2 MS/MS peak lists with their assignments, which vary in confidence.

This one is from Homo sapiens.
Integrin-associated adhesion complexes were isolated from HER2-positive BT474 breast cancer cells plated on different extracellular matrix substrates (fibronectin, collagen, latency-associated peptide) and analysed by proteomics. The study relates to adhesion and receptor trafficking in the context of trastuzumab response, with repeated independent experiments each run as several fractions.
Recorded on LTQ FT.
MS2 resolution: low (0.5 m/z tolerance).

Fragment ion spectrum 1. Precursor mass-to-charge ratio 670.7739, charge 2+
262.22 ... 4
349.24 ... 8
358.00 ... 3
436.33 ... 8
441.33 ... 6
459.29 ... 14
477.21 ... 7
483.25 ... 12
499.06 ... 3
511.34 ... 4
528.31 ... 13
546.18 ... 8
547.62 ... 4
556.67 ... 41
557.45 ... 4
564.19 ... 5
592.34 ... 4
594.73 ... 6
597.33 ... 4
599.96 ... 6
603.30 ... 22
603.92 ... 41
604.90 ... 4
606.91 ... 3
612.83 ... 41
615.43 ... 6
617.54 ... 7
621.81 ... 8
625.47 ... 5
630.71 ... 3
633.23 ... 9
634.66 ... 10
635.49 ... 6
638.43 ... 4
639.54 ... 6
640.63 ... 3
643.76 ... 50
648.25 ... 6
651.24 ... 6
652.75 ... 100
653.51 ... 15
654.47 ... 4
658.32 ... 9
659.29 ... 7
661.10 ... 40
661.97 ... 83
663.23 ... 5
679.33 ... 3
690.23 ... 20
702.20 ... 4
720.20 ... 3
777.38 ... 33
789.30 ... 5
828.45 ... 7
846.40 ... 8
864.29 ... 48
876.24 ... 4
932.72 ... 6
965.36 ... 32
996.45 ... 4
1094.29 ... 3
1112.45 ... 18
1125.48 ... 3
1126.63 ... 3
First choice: EVFTSSSS[Phospho]SSSR
Probability: 0.75
Close rivals: EVFTSSSSS[Phospho]SSR (confidence 0.15); EVFTSSS[Phospho]SSSSR (confidence 0.05)
These differ only in where the modification sits.
Peaks accounted for (first sequence): 262.22 (y2) | 349.24 (y3) | 436.33 (y4) | 459.29 (b4-18) | 477.21 (b4) | 483.25 (y9^2) | 546.18 (b5-18) | 556.67 (y10^2) | 564.19 (b5) | 592.34 (y6-98) | 603.30 (y5) | 633.23 (b6-18) | 651.24 (b6) | 661.97 (precursor-18^2) | 679.33 (y7-98) | 690.23 (y6) | 777.38 (y7) | 846.40 (y8-18) | 864.29 (y8) | 965.36 (y9) | 1112.45 (y10)

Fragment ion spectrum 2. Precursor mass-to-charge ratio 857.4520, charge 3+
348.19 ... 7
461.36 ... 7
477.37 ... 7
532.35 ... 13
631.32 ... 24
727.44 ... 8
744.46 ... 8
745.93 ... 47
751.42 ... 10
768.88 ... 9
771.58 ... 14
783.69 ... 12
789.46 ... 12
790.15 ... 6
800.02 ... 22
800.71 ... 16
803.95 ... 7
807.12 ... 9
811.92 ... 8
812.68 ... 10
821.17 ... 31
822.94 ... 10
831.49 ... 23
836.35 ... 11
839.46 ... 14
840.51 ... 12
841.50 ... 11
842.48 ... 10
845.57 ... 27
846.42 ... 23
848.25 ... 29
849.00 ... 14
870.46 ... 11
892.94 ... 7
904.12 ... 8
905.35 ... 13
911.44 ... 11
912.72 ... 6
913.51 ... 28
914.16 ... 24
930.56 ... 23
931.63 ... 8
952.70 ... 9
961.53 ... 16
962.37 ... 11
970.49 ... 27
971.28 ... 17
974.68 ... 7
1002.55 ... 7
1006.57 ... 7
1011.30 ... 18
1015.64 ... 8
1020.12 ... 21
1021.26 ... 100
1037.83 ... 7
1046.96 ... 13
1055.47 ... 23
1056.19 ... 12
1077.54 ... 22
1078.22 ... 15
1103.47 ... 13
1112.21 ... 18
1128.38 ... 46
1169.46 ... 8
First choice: RPLTAATLFKNS[Phospho]M[Oxidation]IALVDNLASK
Probability: 0.75
Close rivals: RPLTAAT[Phospho]LFKNSM[Oxidation]IALVDNLASK (confidence 0.10)
These differ only in where the modification sits.
Peaks accounted for (first sequence): 745.93 (y7) | 751.42 (y14-98^2) | 800.71 (y14^2) | 811.92 (b14-18^2) | 821.17 (b14^2) | 912.72 (b16^2) | 930.56 (y16^2 or y9) | 1020.12 (b18^2)